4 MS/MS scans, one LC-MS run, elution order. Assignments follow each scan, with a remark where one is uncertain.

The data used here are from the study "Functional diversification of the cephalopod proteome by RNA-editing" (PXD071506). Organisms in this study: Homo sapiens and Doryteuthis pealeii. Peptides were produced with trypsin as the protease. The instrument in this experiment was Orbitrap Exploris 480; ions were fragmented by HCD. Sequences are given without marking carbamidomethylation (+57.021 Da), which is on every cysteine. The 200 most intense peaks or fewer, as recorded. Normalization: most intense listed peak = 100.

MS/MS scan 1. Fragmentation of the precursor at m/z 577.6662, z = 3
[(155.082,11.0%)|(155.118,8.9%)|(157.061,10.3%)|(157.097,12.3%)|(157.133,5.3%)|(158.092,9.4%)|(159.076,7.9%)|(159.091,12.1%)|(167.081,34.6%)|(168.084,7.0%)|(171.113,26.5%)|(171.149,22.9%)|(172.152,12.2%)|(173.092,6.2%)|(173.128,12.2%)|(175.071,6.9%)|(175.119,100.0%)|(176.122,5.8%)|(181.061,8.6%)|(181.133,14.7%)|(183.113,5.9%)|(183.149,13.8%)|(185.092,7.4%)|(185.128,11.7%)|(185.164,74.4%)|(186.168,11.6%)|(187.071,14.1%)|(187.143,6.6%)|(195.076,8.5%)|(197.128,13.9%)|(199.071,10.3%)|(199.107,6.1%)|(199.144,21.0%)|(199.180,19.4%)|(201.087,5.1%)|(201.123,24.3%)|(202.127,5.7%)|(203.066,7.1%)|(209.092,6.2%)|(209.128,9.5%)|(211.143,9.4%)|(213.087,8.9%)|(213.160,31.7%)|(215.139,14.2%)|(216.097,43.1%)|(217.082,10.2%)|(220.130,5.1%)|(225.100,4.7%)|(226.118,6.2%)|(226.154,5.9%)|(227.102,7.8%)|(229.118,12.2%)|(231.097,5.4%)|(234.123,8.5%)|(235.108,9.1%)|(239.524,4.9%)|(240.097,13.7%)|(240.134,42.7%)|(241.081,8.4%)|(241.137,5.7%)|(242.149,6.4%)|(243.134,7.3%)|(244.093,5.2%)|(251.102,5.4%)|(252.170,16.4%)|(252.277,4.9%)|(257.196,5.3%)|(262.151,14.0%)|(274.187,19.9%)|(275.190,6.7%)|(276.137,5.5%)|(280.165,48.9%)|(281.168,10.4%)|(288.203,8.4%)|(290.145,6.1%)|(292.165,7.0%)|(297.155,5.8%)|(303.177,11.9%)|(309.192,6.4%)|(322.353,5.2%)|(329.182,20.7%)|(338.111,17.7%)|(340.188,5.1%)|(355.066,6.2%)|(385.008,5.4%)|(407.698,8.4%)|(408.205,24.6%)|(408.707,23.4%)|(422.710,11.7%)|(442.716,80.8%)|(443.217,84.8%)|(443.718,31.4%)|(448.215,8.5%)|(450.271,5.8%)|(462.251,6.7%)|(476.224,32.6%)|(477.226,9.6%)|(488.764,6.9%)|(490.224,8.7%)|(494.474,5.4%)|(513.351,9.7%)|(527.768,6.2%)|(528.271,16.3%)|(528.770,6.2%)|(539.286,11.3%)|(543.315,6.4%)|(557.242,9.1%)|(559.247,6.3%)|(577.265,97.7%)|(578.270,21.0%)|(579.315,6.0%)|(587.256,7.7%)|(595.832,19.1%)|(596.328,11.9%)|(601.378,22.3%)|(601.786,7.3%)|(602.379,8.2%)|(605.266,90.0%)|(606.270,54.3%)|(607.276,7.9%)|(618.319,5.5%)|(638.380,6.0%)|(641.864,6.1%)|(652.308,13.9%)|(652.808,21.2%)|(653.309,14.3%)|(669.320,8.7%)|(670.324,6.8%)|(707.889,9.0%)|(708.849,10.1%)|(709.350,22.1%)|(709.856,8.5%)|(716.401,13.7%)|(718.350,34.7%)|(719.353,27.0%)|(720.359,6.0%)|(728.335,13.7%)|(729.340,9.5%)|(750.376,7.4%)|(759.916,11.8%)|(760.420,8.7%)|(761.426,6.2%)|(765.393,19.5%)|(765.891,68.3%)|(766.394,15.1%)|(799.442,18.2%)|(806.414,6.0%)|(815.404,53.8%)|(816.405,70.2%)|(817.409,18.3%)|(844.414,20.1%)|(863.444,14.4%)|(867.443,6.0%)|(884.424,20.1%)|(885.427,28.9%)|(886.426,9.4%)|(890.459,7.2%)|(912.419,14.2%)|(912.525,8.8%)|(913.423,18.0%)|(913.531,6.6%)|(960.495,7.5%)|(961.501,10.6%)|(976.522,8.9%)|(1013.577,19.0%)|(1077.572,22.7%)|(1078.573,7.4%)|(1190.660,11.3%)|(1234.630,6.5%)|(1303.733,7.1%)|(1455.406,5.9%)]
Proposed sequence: IVSQLLTLM[+15.9949]DGLKQR
Certainty: very high, 99%
Chemical formula: C75H135N21O23S
Labelled peaks:
- 175.12: y1 +R
- 303.18: y2 +Q
- 601.38: y5 +GLK
- 716.40: y6 +D
- 863.44: y7 +M[+15.9949]
- 976.52: y8 +L
- 488.76: y8^2
- 1077.57: y9 +T
- 539.29: y9^2
- 1190.66: y10 +L
- 595.83: y10^2
- 1303.73: y11 +L
- 759.92: y13^2 +SQ
- 213.16: b2 +IV
- 158.09: y1-NH3
- 799.44: y7-CH4SO
- 912.53: y8-CH4SO
- 1013.58: y9-CH4SO
- 707.89: y12-NH3^2
- 185.16: a2
- 176.12: y1 isotope
- 186.17: a2 isotope
- 596.33: y10^2 isotope
- 602.38: y5 isotope
- 760.42: y13^2 isotope
- 913.53: y8-CH4SO isotope
- 1078.57: y9 isotope

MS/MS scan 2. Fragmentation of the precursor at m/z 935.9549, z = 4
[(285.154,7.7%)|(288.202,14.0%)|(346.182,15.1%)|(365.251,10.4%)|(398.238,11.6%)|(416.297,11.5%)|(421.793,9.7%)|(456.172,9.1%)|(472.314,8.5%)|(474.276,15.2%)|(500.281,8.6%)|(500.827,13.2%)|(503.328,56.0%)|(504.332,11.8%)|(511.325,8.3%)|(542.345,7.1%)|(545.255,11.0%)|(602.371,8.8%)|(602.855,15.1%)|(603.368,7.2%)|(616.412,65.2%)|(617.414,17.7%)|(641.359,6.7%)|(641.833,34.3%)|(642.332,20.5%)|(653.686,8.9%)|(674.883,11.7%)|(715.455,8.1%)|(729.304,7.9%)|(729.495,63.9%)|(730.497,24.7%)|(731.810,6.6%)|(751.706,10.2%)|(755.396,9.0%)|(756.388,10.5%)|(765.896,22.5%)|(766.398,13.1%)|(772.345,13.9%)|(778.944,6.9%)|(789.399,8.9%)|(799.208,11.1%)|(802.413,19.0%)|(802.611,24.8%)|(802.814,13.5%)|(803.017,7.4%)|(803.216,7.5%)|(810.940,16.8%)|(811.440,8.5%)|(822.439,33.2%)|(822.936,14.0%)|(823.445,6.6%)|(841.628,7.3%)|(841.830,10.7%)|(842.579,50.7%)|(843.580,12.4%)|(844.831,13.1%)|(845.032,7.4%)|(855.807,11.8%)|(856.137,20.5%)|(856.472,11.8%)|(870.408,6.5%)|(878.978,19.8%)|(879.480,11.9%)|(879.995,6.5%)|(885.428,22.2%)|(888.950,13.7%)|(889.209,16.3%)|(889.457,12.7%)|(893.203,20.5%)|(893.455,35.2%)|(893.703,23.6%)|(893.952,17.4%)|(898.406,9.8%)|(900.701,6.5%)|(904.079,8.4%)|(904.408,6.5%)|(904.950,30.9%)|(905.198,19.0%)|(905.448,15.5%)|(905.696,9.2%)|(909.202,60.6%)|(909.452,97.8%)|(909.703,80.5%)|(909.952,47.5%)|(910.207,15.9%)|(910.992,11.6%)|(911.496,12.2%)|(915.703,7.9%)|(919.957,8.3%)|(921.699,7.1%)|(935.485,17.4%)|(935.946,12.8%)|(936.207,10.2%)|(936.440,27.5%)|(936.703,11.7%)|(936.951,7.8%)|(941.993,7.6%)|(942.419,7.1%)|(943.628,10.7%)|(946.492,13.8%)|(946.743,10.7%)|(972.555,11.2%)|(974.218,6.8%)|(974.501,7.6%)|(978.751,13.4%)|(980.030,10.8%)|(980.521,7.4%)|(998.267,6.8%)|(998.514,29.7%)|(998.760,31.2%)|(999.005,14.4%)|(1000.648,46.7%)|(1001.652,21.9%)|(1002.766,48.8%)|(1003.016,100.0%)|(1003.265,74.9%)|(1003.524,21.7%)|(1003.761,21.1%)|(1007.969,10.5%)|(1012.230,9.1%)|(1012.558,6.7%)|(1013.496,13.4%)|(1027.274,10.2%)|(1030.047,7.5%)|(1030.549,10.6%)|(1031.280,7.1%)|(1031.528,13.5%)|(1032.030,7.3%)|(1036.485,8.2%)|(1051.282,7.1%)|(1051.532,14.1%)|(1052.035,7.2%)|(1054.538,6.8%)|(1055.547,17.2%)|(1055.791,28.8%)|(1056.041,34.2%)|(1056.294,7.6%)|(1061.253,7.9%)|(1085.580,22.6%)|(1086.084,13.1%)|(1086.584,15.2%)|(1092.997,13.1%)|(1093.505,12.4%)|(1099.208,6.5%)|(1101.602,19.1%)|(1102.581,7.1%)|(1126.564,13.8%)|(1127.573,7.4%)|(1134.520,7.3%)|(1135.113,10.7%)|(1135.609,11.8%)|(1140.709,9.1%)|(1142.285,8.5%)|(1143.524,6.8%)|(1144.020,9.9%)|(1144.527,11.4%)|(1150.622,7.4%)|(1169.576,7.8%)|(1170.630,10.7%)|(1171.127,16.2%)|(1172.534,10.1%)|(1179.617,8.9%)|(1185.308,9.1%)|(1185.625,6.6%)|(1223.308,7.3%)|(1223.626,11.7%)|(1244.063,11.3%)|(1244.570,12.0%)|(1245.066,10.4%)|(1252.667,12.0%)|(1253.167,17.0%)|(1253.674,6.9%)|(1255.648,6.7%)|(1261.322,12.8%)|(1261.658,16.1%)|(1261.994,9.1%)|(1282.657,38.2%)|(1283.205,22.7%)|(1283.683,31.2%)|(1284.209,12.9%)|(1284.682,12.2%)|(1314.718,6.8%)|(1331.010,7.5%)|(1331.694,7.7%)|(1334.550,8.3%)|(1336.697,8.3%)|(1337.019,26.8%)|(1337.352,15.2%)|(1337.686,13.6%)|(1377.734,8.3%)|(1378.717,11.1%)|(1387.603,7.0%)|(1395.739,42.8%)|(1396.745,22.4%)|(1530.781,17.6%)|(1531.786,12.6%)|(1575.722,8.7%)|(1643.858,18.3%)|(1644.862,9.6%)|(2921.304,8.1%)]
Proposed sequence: KESESCDCLQGFQLTHSLGGGTGSGM[+15.9949]GTLLISKIR
Certainty: high, 90%
Chemical formula: C155H258N46O55S3
Labelled peaks:
- 288.20: y2 +IR
- 416.30: y3 +K
- 503.33: y4 +S
- 616.41: y5 +I
- 729.50: y6 +L
- 365.25: y6^2
- 842.58: y7 +L
- 421.79: y7^2
- 943.63: y8 +T
- 472.31: y8^2
- 1000.65: y9 +G
- 500.83: y9^2
- 602.86: y11^2 +GM[+15.9949]
- 674.88: y13^2 +GS
- 810.94: y17^2
- 910.99: y19^2 +SL
- 1030.05: y21^2 +TH
- 1150.62: y23^2 +QL
- 1252.67: y25^2 +GF
- 1140.71: y11-CH4SO
- 919.96: precursor-CH4SO^4
- 935.95: precursor^4
- 285.15: internal-LGGG
- 504.33: y4 isotope
- 617.41: y5 isotope
- 730.50: y6 isotope
- 811.44: y17^2 isotope
- 843.58: y7 isotope
- 911.50: y19^2 isotope
- 1001.65: y9 isotope
- 1030.55: y21^2 isotope
- 1253.17: y25^2 isotope
- 1253.67: y25^2 2nd isotope

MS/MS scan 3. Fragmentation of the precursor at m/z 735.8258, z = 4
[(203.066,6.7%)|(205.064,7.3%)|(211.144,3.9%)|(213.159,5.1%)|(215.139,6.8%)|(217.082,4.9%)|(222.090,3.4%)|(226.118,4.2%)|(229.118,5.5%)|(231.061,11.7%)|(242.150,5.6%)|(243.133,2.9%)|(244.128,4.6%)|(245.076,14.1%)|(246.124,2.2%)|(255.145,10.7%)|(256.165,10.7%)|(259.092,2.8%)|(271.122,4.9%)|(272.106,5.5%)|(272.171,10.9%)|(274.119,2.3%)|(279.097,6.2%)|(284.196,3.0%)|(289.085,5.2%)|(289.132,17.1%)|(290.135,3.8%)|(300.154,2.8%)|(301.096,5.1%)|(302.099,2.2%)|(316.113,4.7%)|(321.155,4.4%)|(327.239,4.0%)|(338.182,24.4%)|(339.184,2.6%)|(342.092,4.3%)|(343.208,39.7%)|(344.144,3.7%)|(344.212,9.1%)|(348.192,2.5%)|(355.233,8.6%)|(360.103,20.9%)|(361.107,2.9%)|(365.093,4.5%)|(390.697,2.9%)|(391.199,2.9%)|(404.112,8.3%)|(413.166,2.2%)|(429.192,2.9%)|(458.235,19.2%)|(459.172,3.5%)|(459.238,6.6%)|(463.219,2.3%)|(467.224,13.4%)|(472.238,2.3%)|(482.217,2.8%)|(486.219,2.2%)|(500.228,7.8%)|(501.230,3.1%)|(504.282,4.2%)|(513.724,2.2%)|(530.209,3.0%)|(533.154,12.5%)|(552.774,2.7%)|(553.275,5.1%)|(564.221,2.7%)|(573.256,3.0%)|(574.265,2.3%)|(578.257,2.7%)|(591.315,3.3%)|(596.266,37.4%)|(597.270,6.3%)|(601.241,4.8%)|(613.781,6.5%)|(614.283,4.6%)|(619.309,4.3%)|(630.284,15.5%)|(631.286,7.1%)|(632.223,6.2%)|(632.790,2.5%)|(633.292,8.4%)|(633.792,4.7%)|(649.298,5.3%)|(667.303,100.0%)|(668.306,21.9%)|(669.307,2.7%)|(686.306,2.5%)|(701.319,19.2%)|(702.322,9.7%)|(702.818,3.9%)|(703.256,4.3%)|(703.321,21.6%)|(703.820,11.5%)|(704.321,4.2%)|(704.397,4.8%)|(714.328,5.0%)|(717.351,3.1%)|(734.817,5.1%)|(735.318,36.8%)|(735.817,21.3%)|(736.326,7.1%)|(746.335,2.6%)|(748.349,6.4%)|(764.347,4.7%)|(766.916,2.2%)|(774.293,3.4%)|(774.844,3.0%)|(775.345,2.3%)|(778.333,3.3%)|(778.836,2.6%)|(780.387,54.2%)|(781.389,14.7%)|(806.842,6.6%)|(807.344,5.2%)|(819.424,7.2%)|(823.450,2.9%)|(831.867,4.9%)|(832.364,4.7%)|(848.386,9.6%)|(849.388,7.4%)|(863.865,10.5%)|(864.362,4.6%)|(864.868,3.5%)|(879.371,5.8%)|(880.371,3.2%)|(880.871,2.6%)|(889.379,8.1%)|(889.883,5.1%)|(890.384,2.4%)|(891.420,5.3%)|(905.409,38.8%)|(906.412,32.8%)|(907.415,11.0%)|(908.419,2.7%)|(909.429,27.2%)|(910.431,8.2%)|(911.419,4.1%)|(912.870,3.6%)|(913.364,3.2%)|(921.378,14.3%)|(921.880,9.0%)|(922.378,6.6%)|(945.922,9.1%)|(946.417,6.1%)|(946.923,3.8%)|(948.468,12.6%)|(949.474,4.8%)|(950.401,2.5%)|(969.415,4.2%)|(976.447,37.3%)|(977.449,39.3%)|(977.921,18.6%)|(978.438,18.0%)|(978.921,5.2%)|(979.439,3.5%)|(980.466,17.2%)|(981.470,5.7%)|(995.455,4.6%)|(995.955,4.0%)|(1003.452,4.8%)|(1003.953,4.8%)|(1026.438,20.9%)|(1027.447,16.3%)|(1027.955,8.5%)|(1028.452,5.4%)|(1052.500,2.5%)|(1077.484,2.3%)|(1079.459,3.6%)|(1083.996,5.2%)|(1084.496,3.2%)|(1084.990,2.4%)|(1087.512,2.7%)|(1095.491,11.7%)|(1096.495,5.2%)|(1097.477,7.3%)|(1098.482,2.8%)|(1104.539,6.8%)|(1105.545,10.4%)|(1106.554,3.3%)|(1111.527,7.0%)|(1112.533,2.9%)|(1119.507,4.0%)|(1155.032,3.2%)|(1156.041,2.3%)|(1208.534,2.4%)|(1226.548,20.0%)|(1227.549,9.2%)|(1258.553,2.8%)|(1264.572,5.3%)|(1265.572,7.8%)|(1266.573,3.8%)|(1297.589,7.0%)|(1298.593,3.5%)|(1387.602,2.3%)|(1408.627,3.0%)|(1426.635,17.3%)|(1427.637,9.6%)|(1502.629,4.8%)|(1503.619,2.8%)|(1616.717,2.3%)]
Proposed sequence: [+42.0106]-MDDEVAALVIDNGSGM[+15.9949]CKAGFAGDDAPR
Certainty: very high, 99%
Chemical formula: C120H190N34O46S3
Labelled peaks:
- 272.17: y2 +PR
- 343.21: y3 +A
- 458.24: y4 +D
- 573.26: y5 +D
- 630.28: y6 +G
- 701.32: y7 +A
- 848.39: y8 +F
- 905.41: y9 +G
- 976.45: y10 +A
- 1104.54: y11 +K
- 552.77: y11^2
- 1264.57: y12 +C
- 632.79: y12^2
- 778.33: y15^2 +SGM[+15.9949]
- 806.84: y16^2 +G
- 863.87: y17^2 +N
- 921.38: y18^2 +D
- 977.92: y19^2 +I
- 1084.00: y21^2 +LV
- 1119.51: y22^2 +A
- 1155.03: y23^2 +A
- 289.09: b2 +[+42.0106]-MD
- 404.11: b3 +D
- 533.15: b4 +E
- 632.22: b5 +V
- 703.26: b6 +A
- 774.29: b7 +A
- 255.15: y2-NH3
- 1087.51: y11-NH3
- 746.34: y15-CH4SO^2
- 774.84: y16-CH4SO^2
- 831.87: y17-CH4SO^2
- 889.38: y18-CH4SO^2
- 912.87: y18-NH3^2
- 945.92: y19-CH4SO^2
- 969.42: y19-NH3^2
- 242.15: internal-VAA
- 256.17: internal-AAL
- 284.20: internal-ALV
- 300.15: internal-EVA
- 302.10: internal-DDA
- 342.09: internal-DDE-H2O
- 344.14: internal-DEV
- 355.23: internal-VAAL
- 360.10: internal-DDE
- 365.09: internal-GM[+15.9949]C
- 459.17: internal-DDEV
- 344.21: y3 isotope
- 361.11: internal-DDE isotope
- 459.24: y4 isotope
- 631.29: y6 isotope
- 702.32: y7 isotope
- 775.35: y16-CH4SO^2 isotope
- 778.84: y15^2 isotope
- 807.34: y16^2 isotope
- 832.36: y17-CH4SO^2 isotope
- 849.39: y8 isotope
- 864.36: y17^2 isotope
- 864.87: y17^2 2nd isotope
- 889.88: y18-CH4SO^2 isotope
- 890.38: y18-CH4SO^2 2nd isotope
- 906.41: y9 isotope
- 907.42: y9 2nd isotope
- 908.42: y9 3rd isotope
- 921.88: y18^2 isotope
- 922.38: y18^2 2nd isotope
- 946.42: y19-CH4SO^2 isotope
- 946.92: y19-CH4SO^2 2nd isotope
- 977.45: y10 isotope
- 1084.50: y21^2 isotope
- 1084.99: y21^2 2nd isotope
- 1265.57: y12 isotope
- 1266.57: y12 2nd isotope

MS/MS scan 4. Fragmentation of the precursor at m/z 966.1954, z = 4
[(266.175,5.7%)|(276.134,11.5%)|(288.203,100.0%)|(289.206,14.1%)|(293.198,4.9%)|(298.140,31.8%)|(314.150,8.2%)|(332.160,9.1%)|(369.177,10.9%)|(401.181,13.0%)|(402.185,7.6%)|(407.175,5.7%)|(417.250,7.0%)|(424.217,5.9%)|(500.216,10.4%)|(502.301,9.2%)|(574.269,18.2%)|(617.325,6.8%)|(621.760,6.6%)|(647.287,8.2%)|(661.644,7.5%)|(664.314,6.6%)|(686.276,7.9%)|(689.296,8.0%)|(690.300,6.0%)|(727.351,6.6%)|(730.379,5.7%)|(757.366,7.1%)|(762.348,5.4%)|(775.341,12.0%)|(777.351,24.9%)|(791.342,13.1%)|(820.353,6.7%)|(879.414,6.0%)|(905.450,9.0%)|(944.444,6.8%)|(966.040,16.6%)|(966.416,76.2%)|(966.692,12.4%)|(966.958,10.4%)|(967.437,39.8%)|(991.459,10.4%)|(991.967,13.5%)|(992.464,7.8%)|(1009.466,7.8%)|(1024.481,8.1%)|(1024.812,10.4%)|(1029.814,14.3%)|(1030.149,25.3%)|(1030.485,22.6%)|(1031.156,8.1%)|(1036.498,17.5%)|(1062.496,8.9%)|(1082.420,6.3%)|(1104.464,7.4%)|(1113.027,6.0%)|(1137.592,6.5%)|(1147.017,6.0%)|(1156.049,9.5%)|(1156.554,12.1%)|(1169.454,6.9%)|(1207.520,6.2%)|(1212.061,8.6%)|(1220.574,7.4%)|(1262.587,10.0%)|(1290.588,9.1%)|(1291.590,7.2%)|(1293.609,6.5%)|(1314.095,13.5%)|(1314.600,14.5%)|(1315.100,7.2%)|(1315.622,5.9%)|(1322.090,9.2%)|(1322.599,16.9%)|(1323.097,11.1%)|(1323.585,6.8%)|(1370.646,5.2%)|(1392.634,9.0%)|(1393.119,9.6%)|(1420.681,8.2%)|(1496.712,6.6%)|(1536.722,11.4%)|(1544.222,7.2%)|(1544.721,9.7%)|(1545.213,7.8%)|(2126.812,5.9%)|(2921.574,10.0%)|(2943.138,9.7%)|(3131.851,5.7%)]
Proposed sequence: APEAMFQPSFLGM[+15.9949]ESAGIHETTYNSIMKCDVDIR
Certainty: moderate, 70%
Alternative assignments: APEAMFQP[+15.9949]SFLGMESAGIHETTYNSIMKCDVDIR (very low, 10%); APEAM[+15.9949]FQPSFLGMESAGIHETTYNSIMKCDVDIR (very low, 10%)
These differ only in where the modification sits.
Labelled peaks (top candidate):
- 288.20: y2 +IR
- 502.30: y4 +VD
- 617.33: y5 +D
- 777.35: y6 +C
- 905.45: y7 +K
- 1036.50: y8 +M
- 757.37: y12^2
- 991.46: y16^2
- 1293.61: y22^2
- 1322.09: y23^2 +G
- 1544.22: y27^2
- 1029.81: y27^3
- 298.14: b3 +APE
- 369.18: b4 +A
- 500.22: b5 +M
- 647.29: b6 +F
- 775.34: b7 +Q
- 1009.47: b19^2
- 1496.71: y12-NH3
- 1147.02: y20-NH3^2
- 276.13: internal-FQ
- 314.15: internal-PSF-H2O
- 332.16: internal-PSF
- 407.18: internal-MFQ
- 289.21: y2 isotope
- 991.97: y16^2 isotope
- 992.46: y16^2 2nd isotope
- 1030.15: y27^3 isotope
- 1030.49: y27^3 2nd isotope
- 1322.60: y23^2 isotope
- 1323.10: y23^2 2nd isotope
- 1544.72: y27^2 isotope
- 1545.21: y27^2 2nd isotope